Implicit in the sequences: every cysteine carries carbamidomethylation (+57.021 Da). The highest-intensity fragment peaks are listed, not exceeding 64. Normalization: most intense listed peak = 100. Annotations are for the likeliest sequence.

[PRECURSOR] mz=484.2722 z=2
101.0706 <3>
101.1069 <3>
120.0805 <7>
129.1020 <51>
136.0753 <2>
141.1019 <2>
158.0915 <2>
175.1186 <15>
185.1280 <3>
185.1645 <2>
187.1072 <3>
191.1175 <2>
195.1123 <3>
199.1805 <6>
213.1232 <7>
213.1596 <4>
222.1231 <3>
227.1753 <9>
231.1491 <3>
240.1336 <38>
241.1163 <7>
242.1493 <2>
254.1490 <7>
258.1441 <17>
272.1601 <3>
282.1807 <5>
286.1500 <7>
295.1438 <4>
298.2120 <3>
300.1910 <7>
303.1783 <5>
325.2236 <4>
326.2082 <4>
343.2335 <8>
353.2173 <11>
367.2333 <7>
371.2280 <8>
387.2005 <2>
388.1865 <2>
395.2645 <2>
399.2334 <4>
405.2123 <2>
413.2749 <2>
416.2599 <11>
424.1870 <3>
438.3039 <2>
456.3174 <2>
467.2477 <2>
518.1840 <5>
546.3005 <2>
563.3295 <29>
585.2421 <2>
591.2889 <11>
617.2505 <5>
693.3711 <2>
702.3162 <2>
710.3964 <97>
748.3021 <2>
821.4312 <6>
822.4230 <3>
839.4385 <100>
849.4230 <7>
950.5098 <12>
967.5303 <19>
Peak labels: 175.1186 -> y(1) | 303.1783 -> y(2) | 416.2599 -> y(3) | 563.3295 -> y(4) | 710.3964 -> y(5) | 839.4385 -> y(6) | 258.1441 -> b(2) | 405.2123 -> b(3) | 158.0915 -> y(1)-NH3 | 286.1500 -> y(2)-NH3 | 399.2334 -> y(3)-NH3 | 546.3005 -> y(4)-NH3 | 693.3711 -> y(5)-NH3 | 821.4312 -> y(6)-H2O | 240.1336 -> b(2)-H2O | 241.1163 -> b(2)-NH3 | 387.2005 -> b(3)-H2O | 388.1865 -> b(3)-NH3 | 101.1069 -> a(1) | 967.5303 -> precursor | 242.1493 -> int LQ | 295.1438 -> int FF | 424.1870 -> int EFF | 101.0706 -> immonium Q | 120.0805 -> immonium F
Ranked matches:
1. KEFFLQR	99%
Modified residues: none; Chemical formula: C46H70N12O11; Share of listed intensity explained: 63%; Bonds covered: 6 of 6

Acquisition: The digesting enzyme was trypsin. Acquisition instrument: Orbitrap Fusion Lumos.